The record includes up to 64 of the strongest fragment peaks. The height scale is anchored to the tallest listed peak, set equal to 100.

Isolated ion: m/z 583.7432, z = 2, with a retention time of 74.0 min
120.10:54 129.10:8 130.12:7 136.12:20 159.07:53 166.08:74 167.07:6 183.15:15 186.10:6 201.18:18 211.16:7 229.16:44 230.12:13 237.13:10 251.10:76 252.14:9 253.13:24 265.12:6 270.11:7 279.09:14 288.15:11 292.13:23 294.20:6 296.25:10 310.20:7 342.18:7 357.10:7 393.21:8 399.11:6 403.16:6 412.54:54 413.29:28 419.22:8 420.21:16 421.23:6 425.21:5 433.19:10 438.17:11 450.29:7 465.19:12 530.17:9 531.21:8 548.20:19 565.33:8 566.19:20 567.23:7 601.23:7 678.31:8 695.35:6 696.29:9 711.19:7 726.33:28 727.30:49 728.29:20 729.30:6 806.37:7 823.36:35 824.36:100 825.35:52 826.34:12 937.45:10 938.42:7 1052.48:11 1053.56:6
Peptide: DYWTYQGSF (confidence 99%)
Calculated mass: 1165.4716 Da
Explained intensity: 39%
Bonds covered: 7 of 8
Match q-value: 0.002
Species: Homo sapiens
Observed mass: 1165.472 Da
Residues whose order the peaks leave open: D1-Y2
Matched peaks:
251.10 → a2
166.08 → y1
120.10 → immonium F
159.07 → immonium W
253.13 → y2
292.13 → y3-H2O
136.12 → immonium Y
566.19 → b4
548.20 → b4-H2O
420.21 → y4-H2O
279.09 → b2
465.19 → b3
438.17 → y4
567.23 → b4 isotope
601.23 → y5
310.20 → y3
711.19 → b5-H2O
729.30 → b5

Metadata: The analysed material came from Homo sapiens. Conditions of this sample: material: skeletal muscle biopsy; clinical group: healthy (no neuromuscular disorder); extract: whole tissue protein lysate, tryptic digest. The proteins were cleaved with trypsin. MS2 spectra: HCD, acquired on Orbitrap Fusion Lumos. The fragment scans are low resolution (about ±0.5 m/z).